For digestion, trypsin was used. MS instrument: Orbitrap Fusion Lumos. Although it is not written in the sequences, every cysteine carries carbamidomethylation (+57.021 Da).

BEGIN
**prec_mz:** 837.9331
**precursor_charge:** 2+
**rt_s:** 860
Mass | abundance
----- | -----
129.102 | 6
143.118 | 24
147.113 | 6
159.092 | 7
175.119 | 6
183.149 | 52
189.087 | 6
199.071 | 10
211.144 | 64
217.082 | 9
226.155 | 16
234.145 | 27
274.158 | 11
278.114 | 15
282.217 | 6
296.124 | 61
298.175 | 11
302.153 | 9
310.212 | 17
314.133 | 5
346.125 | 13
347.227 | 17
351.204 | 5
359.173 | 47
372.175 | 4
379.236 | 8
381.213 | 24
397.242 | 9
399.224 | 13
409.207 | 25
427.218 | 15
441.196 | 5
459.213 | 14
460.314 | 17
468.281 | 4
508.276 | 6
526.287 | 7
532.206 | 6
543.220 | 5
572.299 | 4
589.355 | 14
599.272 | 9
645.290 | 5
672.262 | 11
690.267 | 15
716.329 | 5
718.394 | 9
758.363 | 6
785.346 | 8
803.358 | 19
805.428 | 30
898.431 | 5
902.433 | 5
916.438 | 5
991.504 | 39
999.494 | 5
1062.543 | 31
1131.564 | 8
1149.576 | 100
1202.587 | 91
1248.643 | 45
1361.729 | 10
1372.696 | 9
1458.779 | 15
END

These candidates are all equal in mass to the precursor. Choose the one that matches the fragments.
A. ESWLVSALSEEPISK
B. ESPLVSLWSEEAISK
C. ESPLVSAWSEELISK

C

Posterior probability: 0.99
Fragment assignments: 147.113 is y1; 234.145 is y2; 347.227 is y3; 460.314 is y4; 589.355 is y5; 718.394 is y6; 805.428 is y7; 991.504 is y8; 1062.543 is y9; 1149.576 is y10; 1248.643 is y11; 1361.729 is y12; 1458.779 is y13; 217.082 is b2; 314.133 is b3; 427.218 is b4; 526.287 is b5; 129.102 is y1-H2O; 1131.564 is y10-H2O; 199.071 is b2-H2O; 296.124 is b3-H2O; 409.207 is b4-H2O; 508.276 is b5-H2O; 189.087 is a2; 399.224 is a4; 183.149 is int(PL-CO); 211.144 is int(PL); 298.175 is int(SPL); 310.212 is int(PLV); 346.125 is int(SEE); 372.175 is int(EEL); 397.242 is int(SPLV); 468.281 is int(PLVSA); 532.206 is int(WSEE); 159.092 is W immonium